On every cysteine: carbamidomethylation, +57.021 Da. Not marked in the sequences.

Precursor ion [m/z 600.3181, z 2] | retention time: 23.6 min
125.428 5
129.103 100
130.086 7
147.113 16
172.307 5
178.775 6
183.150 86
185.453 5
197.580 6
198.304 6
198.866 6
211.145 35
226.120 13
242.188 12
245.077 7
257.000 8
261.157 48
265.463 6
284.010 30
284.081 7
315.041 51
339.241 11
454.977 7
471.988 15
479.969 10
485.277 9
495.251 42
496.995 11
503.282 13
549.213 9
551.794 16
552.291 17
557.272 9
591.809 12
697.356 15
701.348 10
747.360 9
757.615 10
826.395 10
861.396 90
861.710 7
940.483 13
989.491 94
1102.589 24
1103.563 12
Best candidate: PLKNQ(+0.98)DEINK - more likely than not or PLKN(+0.98)QDEINK - less likely
The fragments leave the site open.
Observed mass: 1198.622 Da
Assignments for the leading candidate: 129.103 (y1-H2O), 130.086 (y1-NH3), 147.113 (y1), 183.150 (a2), 211.145 (b2), 242.188 (LK internal), 245.077 (Q(+0.98)D internal), 261.157 (y2), 339.241 (b3), 485.277 (y4-H2O), 495.251 (y8++), 503.282 (y4), 551.794 (y9++), 552.291 (y9++ iso1), 591.809 (prec-NH3++), 697.356 (b6), 747.360 (y6), 826.395 (b7), 861.396 (y7), 989.491 (y8), 1102.589 (y9)

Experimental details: The sample analysed here came from Homo sapiens. Tandem mass spectra were obtained by HCD.